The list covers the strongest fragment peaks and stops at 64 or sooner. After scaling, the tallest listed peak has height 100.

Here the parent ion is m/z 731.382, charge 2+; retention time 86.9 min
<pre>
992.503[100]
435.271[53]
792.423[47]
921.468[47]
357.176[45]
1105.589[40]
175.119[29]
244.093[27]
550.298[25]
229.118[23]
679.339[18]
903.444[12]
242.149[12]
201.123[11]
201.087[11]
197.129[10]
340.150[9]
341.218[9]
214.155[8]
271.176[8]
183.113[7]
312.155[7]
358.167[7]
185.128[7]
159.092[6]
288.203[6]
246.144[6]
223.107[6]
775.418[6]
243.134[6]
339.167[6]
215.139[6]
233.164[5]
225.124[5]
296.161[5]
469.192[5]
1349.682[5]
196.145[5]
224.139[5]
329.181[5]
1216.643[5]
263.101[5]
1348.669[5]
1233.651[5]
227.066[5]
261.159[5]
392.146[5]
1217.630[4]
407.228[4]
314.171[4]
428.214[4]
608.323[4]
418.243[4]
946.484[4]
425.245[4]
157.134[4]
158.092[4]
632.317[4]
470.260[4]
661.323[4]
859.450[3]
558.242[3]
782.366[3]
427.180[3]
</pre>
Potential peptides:
1. LDQLAELEDFLR, 0.99
Chemical formula: C65H104N16O22
Bonds covered: 11 of 11
Source protein: Clathrin heavy chain (MMYC01_202947, A0A175WAT4)
Location: 1188-1199
Protein's organism: Madurella mycetomatis
Measured neutral mass: 1460.749 Da
Identified fragments: 175.119 y1, 288.203 y2, 435.271 y3, 550.298 y4, 679.339 y5, 792.423 y6, 921.468 y7, 992.503 y8, 1105.589 y9, 1233.651 y10, 1348.669 y11, 229.118 b2, 357.176 b3, 470.260 b4, 158.092 y1-17, 271.176 y2-17, 418.243 y3-17, 608.323 y10-18^2, 339.167 b3-18, 340.150 b3-17, 201.123 a2, 329.181 a3, 157.134 int(LA-28), 185.128 int(LA), 201.087 int(AE), 214.155 int(QL-28), 215.139 int(EL-28), 225.124 int(EL-18), 233.164 int(FL-28), 242.149 int(QL), 243.134 int(EL), 244.093 int(DQ), 261.159 int(FL), 263.101 int(DF), 296.161 int(LAE-18), 314.171 int(LAE), 392.146 int(EDF), 428.214 int(DQLA), 1349.682 y11+i

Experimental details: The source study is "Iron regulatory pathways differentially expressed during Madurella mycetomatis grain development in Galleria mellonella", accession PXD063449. The origin of the sample is Madurella mycetomatis. Madurella mycetomatis grain formation was studied in a Galleria mellonella larval infection model by transcriptomics. Digest: trypsin. Fragmentation was carried out by HCD, with Q Exactive as the instrument.